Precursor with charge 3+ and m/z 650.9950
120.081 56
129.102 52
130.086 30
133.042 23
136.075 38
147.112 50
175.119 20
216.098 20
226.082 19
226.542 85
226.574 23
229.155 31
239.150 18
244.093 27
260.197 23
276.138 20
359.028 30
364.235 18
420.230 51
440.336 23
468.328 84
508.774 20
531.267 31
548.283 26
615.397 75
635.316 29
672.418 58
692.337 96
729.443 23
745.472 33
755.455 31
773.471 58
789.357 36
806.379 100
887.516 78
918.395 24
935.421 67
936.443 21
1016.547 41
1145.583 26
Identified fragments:
ion	m/z
y(1)	147.112
y(2)	260.197
y(3)	420.230
y(4)	548.283
y(5)	635.316
y(6)	692.337
y(7)	806.379
y(8)	935.421
b(4)	468.328
b(5)	615.397
b(6)	672.418
b(7)	773.471
b(8)	887.516
b(9)	1016.547
b(9)++	508.774
b(10)	1145.583
y(1)-H2O	129.102
y(1)-NH3	130.086
y(7)-NH3	789.357
y(8)-NH3	918.395
b(2)-NH3	239.150
b(2)-NH3++	120.081
b(7)-H2O	755.455
a(4)	440.336
a(7)	745.472
int. TN	216.098
int. NE-H2O	226.082
int. NE	244.093
imm. C(cam)	133.042
Assignment: VRVIFGTNEENGSQC(cam)LK
Assignment confidence: confident, 99%
Formula: C82H135N25O28S
Mass error: +0.1 ppm
Matched intensity: 79%
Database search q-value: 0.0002
Protein's organism: Fervidobacterium changbaicum
Precursor neutral mass: 1949.963 Da
Residues the ladder does not order: V1-I4

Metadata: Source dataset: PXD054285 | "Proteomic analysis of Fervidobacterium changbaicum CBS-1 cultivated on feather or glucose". Taxon: Fervidobacterium changbaicum. Conditions of this sample: strain: CBS-1; genome: CP026721. Proteolysis: trypsin. Data were collected on Orbitrap Exploris 480.